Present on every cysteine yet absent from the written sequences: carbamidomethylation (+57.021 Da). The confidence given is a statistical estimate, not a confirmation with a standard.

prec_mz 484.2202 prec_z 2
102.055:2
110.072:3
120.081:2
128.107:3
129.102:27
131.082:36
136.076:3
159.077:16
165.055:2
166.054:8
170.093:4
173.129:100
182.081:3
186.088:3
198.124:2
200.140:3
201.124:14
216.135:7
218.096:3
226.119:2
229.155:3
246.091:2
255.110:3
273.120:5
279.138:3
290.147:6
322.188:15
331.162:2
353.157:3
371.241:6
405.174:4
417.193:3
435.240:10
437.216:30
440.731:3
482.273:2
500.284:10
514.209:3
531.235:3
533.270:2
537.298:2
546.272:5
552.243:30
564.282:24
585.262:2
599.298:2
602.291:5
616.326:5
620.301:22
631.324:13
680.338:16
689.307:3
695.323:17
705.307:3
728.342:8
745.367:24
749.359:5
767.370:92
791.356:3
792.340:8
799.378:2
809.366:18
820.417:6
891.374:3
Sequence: SANMERIM[Oxidation]
Confidence in the match: almost certain
Other candidates: nothing close
PTMs: oxidation on M8
Calculated monoisotopic mass: 966.4263 Da
Mass error: -0.5 ppm
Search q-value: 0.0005
Protein match: Heat shock protein 90 (hsp-90, Q18688)
Taxon: Caenorhabditis elegans
Precursor neutral mass: 966.426 Da
Order not fixed by the main ion series: S1-A2
Interpreted peaks:
- 166.054: y1 +M[Oxidation]
- 279.138: y2 +I
- 435.240: y3 +R
- 564.282: y4 +E
- 695.323: y5 +M
- 809.366: y6 +N
- 159.077: b2 +SA
- 273.120: b3 +N
- 689.307: b6 +MER
- 371.241: y3-64
- 500.284: y4-64
- 546.272: y4-18
- 631.324: y5-64
- 745.367: y6-64
- 791.356: y6-18
- 792.340: y6-17
- 255.110: b3-18
- 131.082: a2
- 417.193: MER internal
- 531.235: NMER internal
- 102.055: imm(E)

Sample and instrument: The biological source of the sample is Caenorhabditis elegans. The sample: strain: syp-4::ha(ie29); gfp::cosa-1(meIs8); genotype: HA-tagged SYP-4, GFP-tagged COSA-1; material: meiotic nuclei from germline; time: young adult (48 hours after L1); medium: peptone-enriched nematode growth medium with E. coli OP50; treatment: bait: anti-HA antibody (SYP-4::HA); extract: anti-HA immunoprecipitation, in-gel digestion. The protease used was chymotrypsin.